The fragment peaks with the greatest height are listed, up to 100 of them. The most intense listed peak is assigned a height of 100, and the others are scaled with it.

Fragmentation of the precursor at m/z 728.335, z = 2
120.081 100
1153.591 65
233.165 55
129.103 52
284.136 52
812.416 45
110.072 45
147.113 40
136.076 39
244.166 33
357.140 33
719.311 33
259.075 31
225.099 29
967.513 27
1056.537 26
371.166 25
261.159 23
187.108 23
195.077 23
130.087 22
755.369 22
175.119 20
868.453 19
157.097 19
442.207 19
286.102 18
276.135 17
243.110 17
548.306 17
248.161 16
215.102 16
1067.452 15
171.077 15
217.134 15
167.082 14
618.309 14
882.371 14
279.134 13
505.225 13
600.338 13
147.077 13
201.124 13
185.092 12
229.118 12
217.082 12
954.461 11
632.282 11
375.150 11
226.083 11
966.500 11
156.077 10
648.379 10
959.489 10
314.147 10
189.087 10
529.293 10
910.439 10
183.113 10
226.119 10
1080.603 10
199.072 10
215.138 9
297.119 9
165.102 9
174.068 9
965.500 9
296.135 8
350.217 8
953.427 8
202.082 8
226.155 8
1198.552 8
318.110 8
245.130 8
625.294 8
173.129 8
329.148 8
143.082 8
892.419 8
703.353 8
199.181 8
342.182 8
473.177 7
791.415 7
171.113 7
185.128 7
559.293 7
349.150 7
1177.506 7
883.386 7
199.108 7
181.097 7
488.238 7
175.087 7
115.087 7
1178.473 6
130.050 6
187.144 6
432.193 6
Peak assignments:
110.07,H immonium
120.08,F immonium
130.05,y1-NH3
136.08,Y immonium
147.08,y1
233.17,a2
261.16,b2
284.14,y2
296.14,internal-ASH
314.15,internal-QNA
349.15,internal-NAY
371.17,y3
442.21,y4
632.28,y5
719.31,y6
882.37,y7
953.43,y8
1067.45,y9
1177.51,y10-H2O
1178.47,y10-NH3
Possible sequences:
* LFQNAYSW(+3.99)ASHQ 90%
Modified residues: oxidation to kynurenine on W8; Formula: C66H90N18O20; Monoisotopic mass: 1454.6579 Da; Species: Spodoptera frugiperda; Measured neutral mass: 1454.655 Da

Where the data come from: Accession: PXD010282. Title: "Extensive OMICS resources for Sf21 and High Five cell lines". The study's record names Spodoptera frugiperda and Trichoplusia ni. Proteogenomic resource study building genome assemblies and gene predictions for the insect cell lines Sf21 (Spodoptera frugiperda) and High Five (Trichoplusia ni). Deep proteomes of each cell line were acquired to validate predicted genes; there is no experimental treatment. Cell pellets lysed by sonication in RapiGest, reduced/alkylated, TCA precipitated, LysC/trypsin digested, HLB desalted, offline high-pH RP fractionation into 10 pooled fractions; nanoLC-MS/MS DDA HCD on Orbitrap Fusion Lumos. Sample details: strain: Sf21; material: cells; extract: tryptic peptides, high pH reversed-phase prefractionated; method: MaxQuant Andromeda peak list, HCD FTMS. The peptides result from digestion with trypsin. Multiply charged fragments may be listed at their singly charged m/z, since the data were charge-deconvoluted.